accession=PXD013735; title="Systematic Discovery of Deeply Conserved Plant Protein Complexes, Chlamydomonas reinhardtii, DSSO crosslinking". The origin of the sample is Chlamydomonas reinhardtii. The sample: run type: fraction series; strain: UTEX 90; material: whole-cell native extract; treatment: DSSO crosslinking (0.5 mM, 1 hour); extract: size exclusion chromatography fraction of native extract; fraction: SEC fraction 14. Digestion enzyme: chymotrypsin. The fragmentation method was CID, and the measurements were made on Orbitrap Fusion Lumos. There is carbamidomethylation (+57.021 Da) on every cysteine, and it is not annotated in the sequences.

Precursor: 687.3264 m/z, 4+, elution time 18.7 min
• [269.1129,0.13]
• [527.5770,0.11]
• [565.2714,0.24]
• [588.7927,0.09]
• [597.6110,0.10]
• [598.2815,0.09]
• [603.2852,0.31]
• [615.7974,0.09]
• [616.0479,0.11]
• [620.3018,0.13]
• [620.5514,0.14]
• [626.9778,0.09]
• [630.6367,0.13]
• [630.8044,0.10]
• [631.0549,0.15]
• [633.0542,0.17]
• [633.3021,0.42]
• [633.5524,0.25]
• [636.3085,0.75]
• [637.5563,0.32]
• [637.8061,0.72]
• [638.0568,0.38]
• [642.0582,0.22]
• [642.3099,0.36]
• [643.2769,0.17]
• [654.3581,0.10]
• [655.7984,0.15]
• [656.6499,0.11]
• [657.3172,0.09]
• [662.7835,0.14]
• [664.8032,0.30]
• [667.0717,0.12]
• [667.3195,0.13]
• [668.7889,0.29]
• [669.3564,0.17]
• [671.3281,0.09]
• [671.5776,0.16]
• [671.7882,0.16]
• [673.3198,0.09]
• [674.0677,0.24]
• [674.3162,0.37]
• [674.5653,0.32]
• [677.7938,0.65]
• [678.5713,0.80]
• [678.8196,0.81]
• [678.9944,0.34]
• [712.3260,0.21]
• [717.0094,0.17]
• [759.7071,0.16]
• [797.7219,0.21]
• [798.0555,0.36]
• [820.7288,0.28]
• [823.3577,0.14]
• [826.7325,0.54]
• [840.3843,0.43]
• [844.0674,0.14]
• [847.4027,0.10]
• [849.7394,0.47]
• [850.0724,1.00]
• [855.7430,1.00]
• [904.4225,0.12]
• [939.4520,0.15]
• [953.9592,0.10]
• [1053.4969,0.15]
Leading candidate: RGRM(ox)STKEVDEQM(ox)LNVQNKNSSY, almost certain, 99%
Mods: oxidation on M4 and oxidation on M13
Calculated mass: 2745.2810 Da
Precursor error: -1.6 ppm
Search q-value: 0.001
Species: Chlamydomonas reinhardtii
Measured neutral mass: 2745.276 Da
Annotated peaks: 269.1129 = y2, 598.2815 = y5, 712.3260 = y6, 840.3843 = y7, 939.4520 = y8, 1053.4969 = y9, 657.3172 = y11++, 588.7927 = b10++, 527.5770 = b13+++, 847.4027 = b14++, 565.2714 = b14+++, 904.4225 = b15++, 603.2852 = b15+++, 953.9592 = b16++, 636.3085 = b16+++, 678.9944 = b17+++, 717.0094 = b18+++, 759.7071 = b19+++, 797.7219 = b20+++, 826.7325 = b21+++, 855.7430 = b22+++, 823.3577 = y7-NH3, 671.3281 = precursor-CH4SO++++, 671.5776 = precursor-CH4SO++++ isotope, 798.0555 = b20+++ isotope